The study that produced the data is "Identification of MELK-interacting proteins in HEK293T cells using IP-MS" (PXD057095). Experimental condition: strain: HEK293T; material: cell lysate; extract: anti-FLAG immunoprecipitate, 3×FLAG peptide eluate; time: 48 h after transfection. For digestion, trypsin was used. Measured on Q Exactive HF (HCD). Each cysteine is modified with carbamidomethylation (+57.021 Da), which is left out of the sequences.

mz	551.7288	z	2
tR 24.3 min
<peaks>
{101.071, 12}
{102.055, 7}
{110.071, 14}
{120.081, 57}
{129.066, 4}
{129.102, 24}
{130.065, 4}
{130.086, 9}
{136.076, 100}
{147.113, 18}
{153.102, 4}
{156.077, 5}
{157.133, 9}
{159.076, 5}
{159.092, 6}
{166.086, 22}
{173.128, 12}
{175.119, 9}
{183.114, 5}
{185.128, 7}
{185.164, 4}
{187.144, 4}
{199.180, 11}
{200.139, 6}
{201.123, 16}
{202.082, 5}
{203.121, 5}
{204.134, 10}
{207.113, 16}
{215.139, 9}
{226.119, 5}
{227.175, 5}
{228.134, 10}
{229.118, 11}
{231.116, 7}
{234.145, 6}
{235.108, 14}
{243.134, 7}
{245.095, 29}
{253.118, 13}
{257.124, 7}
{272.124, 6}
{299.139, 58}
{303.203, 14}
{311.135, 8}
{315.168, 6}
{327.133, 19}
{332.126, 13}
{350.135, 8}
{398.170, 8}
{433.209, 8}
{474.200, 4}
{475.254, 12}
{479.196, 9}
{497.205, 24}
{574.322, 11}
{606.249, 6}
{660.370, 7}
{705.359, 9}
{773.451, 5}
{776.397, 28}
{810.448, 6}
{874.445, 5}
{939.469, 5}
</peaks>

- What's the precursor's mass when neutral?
  From (m/z − 1.00728) × 2 we get 1101.443 Da.

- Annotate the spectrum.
  166.086 → y1 +F
253.118 → y2 +S
497.205 → y4 +PM[Oxidation]
235.108 → b2 +FS
350.135 → b3 +D
606.249 → b6 +AGQ
433.209 → y4-CH4SO
479.196 → y4-H2O
332.126 → b3-H2O
207.113 → a2
257.124 → int(AGQ)
101.071 → imm(Q)
120.081 → imm(F)

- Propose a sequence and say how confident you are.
  * FSDAGQPM[Oxidation]SF (0.95)

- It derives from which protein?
  Nucleosome assembly protein 1-like 1 (NAP1L1, P55209), residues 203 to 212.